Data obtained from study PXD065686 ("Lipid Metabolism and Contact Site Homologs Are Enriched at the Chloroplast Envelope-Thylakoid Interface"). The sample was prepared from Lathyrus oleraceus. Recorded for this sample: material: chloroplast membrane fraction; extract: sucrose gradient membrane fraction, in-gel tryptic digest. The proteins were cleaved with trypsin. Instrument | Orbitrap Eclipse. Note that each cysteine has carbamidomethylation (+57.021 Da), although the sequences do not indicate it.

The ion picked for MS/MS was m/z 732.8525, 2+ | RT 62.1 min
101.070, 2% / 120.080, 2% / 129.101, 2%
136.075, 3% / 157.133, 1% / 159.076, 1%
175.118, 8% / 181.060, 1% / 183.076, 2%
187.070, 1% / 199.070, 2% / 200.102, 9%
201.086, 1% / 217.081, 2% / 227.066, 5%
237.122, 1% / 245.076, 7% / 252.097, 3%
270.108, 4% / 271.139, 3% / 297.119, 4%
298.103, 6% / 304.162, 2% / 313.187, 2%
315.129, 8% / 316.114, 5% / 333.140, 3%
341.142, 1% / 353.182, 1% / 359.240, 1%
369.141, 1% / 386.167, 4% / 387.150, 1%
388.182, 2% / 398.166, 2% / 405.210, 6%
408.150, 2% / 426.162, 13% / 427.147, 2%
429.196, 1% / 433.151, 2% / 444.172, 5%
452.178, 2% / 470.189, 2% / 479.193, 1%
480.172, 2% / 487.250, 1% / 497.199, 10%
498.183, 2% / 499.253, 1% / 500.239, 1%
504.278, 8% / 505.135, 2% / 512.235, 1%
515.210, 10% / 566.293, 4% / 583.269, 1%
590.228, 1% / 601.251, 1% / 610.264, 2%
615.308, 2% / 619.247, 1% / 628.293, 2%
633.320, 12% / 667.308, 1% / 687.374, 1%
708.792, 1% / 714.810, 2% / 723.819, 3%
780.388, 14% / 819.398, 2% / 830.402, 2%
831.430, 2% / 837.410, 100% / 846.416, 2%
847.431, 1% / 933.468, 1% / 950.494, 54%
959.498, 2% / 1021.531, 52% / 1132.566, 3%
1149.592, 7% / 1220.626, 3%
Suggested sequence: EDAQALGFEVTER
Posterior probability: 0.99
Formula: C62H97N17O24
Calculated mass: 1463.6892 Da
Error: +0.8 ppm
Residues whose order the peaks leave open: E1-D2
Labelled peaks: imm(Q) = 101.07, imm(F) = 120.08, internal-DA-CO = 159.08, y1 = 175.12, internal-DA = 187.07, internal-AQ = 200.10, a2 = 217.08, b2-H2O = 227.07, b2 = 245.08, internal-AQA = 271.14, b3-H2O = 298.10, y2 = 304.16, internal-QAL = 313.19, internal-DAQ = 315.13, b3 = 316.11, internal-DAQA = 386.17, y3-NH3 = 388.18, y3 = 405.21, b4-H2O = 426.16, b4-NH3 = 427.15, b4 = 444.17, y4-NH3 = 487.25, b5-H2O = 497.20, b5-NH3 = 498.18, y4 = 504.28, b5 = 515.21, y10-H2O++ = 566.29, y5-H2O = 615.31, b6 = 628.29, y5 = 633.32, b7-H2O = 667.31, y6 = 780.39, y7-H2O = 819.40, y7 = 837.41, y8-NH3 = 933.47, y8 = 950.49, y9 = 1021.53, y10-NH3 = 1132.57, y10 = 1149.59, y11 = 1220.63